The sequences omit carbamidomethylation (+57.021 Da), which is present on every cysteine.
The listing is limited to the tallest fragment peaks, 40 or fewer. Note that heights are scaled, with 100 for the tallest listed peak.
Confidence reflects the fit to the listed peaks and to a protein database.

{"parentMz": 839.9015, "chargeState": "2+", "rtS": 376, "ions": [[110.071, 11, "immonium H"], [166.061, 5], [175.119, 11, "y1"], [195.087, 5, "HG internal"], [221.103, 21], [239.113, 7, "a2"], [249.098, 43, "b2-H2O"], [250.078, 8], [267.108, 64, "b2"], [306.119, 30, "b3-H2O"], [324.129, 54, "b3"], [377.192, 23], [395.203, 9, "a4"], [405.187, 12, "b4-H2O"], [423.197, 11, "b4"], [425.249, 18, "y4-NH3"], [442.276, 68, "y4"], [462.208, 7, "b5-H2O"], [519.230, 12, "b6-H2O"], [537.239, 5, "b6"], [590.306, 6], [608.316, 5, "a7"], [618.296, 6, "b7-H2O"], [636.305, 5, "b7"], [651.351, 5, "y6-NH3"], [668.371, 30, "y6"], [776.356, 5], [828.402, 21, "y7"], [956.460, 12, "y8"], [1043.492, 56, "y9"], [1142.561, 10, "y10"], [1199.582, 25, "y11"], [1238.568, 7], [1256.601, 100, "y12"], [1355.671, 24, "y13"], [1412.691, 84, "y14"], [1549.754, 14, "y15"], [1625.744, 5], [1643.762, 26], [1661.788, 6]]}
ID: EHGVGGVSQCPEPGLR
Posterior probability: 99%
Modified residues: only the fixed ones | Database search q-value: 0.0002 | Neutral mass: 1677.788 Da

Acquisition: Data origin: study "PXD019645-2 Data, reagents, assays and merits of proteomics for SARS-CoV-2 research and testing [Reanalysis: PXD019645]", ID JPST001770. The proteins had been digested by trypsin. The data come from Orbitrap Fusion Lumos.